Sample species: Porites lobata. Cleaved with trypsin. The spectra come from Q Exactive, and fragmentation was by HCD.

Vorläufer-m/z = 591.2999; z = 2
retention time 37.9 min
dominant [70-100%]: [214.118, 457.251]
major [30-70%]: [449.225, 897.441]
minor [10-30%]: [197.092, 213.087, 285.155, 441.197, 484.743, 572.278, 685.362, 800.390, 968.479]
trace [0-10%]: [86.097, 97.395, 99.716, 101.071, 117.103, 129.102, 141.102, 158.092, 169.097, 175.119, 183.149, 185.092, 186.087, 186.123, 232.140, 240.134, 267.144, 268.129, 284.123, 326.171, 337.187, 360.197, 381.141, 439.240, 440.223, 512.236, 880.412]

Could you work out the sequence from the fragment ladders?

The precursor ion at m/z 591.2999 carries charge 2+, so its neutral mass is 1180.585 Da.

y ions: C-terminus first, starting mass water plus a proton (19.018):
y1 175.119: +156.101 = R
y2 232.140: +57.021 = G
y3 360.197: +128.057 = Q
y4 457.251: +97.054 = P
y5 572.278: +115.027 = D
y6 685.362: +113.084 = L/I
y7 800.390: +115.028 = D
y8 897.441: +97.051 = P
y9 968.479: +71.038 = A
What remains between the final y ion and the whole peptide (MH+)? 213.11 = possibly G + R, or N + V

The b ladder begins at 1.007 (a proton) and is read from the N-terminus:
b2 214.118: +213.111 = possibly G + R, or N + V
b3 285.155: +71.037 = A

Partial sequence: [gap 213.111]APDLDPQGR. I and L are not distinguished.

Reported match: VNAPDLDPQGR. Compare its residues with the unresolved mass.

213.111: VN, 213.111 by calculation
The peptide's calculated mass is 1180.584 Da.

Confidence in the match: near certain
Interpreted peaks:
m/z 86.097: immonium L/I
m/z 101.071: immonium Q
m/z 141.102: int. AP-CO
m/z 158.092: y1-NH3
m/z 169.097: int. AP
m/z 175.119: y1
m/z 185.092: int. PD-CO
m/z 186.087: int. NA
m/z 186.123: a2
m/z 197.092: b2-NH3
m/z 213.087: int. PD
m/z 214.118: b2
m/z 232.140: y2
m/z 267.144: b3-H2O
m/z 268.129: b3-NH3
m/z 284.123: int. APD
m/z 285.155: b3
m/z 326.171: int. PDL
m/z 360.197: y3
m/z 439.240: y4-H2O
m/z 440.223: y4-NH3
m/z 441.197: int. PDLD
m/z 449.225: y8²⁺
m/z 457.251: y4
m/z 484.743: y9²⁺
m/z 572.278: y5
m/z 685.362: y6
m/z 800.390: y7
m/z 880.412: y8-NH3
m/z 897.441: y8
m/z 968.479: y9